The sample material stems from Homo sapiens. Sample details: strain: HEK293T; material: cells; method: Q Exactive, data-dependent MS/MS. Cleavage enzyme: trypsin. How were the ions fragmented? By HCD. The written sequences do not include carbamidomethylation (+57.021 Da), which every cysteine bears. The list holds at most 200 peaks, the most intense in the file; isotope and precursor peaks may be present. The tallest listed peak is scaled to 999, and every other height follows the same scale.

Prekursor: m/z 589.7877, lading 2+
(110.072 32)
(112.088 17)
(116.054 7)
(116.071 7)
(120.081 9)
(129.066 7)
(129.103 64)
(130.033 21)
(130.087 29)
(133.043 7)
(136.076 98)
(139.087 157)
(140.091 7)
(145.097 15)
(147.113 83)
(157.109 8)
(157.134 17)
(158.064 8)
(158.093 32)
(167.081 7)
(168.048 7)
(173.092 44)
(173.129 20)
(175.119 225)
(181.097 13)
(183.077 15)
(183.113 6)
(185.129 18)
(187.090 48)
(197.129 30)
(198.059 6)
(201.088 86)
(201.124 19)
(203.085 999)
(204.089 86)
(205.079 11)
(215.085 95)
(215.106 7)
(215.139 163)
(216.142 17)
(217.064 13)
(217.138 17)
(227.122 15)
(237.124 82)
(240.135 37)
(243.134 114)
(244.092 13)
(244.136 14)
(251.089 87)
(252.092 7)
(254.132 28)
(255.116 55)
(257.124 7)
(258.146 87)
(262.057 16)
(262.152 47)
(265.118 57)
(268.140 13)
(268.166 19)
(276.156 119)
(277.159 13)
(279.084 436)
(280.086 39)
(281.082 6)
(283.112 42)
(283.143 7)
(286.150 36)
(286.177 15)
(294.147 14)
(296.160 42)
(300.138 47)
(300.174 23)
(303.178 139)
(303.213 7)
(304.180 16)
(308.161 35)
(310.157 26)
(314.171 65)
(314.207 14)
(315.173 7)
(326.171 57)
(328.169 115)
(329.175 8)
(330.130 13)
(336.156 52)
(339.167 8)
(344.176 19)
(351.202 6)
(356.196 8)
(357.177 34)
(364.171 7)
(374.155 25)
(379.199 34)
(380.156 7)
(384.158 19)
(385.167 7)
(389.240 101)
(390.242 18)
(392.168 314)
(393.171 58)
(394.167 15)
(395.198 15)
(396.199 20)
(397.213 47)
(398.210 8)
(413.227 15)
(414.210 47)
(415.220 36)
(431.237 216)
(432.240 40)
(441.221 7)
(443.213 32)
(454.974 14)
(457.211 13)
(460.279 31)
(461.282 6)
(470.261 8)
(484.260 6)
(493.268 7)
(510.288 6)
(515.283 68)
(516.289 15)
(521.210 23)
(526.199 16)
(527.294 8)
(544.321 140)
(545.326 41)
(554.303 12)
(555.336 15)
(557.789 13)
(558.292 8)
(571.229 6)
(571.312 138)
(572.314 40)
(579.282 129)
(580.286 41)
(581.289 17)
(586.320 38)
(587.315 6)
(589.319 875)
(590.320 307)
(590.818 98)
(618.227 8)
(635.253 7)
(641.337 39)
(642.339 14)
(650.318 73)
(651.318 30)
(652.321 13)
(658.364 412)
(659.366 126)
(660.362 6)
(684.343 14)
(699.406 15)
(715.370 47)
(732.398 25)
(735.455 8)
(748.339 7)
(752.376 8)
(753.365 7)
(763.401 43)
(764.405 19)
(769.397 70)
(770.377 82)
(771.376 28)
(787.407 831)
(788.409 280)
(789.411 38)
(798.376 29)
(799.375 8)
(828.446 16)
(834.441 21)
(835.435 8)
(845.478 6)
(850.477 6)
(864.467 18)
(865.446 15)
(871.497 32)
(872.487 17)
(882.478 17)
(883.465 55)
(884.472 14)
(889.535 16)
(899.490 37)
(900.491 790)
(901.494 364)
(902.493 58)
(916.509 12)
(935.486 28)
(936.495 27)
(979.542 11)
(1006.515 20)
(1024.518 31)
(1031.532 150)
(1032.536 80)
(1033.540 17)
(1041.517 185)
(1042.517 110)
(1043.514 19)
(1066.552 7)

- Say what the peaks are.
  112.088 immonium R-17, 157.109 y1-18, 158.093 y1-17, 175.119 y1, 215.085 b2-64, 215.139 internal-LE-28, 216.142 internal-LE-28 iso1, 243.134 internal-LE, 244.092 internal-EN, 244.136 internal-LE iso1, 251.089 a2, 252.092 a2 iso1, 257.124 internal-QQ, 279.084 b2, 280.086 b2 iso1, 286.150 y2-17, 303.178 y2, 304.180 y2 iso1, 328.169 b3-64, 329.175 b3-64 iso1, 339.167 internal-LEN-18, 356.196 internal-NLQ, 357.177 internal-LEN, 364.171 a3, 374.155 b3-18, 392.168 b3, 393.171 b3 iso1, 413.227 y3-18, 414.210 y3-17, 431.237 y3, 432.240 y3 iso1, 457.211 b4-64, 470.261 internal-LENL, 521.210 b4, 527.294 y4-17, 544.321 y4, 545.326 y4 iso1, 557.789 p-64^2, 558.292 p-64^2 iso1, 618.227 b5-17, 635.253 b5, 641.337 y5-17, 642.339 y5-17 iso1, 658.364 y5, 659.366 y5 iso1, 684.343 b6-64, 748.339 b6, 769.397 y6-18, 770.377 y6-17, 771.376 y6-17 iso1, 787.407 y6, 788.409 y6 iso1, 789.411 y6 iso2, 882.478 y7-18, 883.465 y7-17, 884.472 y7-17 iso1, 900.491 y7, 901.494 y7 iso1, 902.493 y7 iso2, 1031.532 y8, 1032.536 y8 iso1, 1033.540 y8 iso2

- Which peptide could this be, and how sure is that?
  M(ox)MLENLQQR [very likely, 95%]; MM(ox)LENLQQR [long shot, 5%]
The doubt is over which residue is modified.

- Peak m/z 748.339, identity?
  You are looking at b6 at m/z 748.339, which corresponds to the first 6 residues (MMLENL), charge 1+.